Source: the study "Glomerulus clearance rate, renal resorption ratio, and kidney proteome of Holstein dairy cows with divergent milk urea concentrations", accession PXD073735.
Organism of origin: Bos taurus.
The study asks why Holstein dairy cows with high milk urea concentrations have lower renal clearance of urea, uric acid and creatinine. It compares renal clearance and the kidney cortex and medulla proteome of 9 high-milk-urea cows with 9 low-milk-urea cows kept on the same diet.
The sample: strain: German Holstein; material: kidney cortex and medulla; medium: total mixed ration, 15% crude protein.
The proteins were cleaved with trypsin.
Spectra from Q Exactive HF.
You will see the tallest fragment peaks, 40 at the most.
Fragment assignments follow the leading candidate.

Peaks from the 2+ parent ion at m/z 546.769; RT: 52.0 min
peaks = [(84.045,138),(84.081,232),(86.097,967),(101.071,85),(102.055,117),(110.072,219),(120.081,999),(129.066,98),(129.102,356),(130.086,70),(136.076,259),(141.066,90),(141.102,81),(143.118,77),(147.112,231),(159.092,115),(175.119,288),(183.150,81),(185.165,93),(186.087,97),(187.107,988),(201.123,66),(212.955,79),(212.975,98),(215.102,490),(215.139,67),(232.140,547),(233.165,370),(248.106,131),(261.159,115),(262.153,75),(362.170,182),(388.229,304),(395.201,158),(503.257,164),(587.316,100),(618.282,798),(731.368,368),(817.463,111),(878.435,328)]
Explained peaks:
mz,ion
175.119,y1 +R
388.229,y4 +GGV
503.257,y5 +D
618.282,y6 +D
731.368,y7 +I
878.435,y8 +F
215.102,b2 +DV
362.170,b3 +F
187.107,a2
233.165,int FI-28
261.159,int FI
86.097,imm(L/I)
120.081,imm(F)
Rank 1: DVFIDDGGVR
Posterior probability: 0.99
Chemical formula: C47H73N13O17
Calculated mass: 1091.5247 Da
Matched intensity: 62%
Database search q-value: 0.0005
Source protein: Queuosine 5'-phosphate N-glycosylase/hydrolase (QNG1, Q1JP73)
Position in protein: 20-29
Measured neutral mass: 1091.523 Da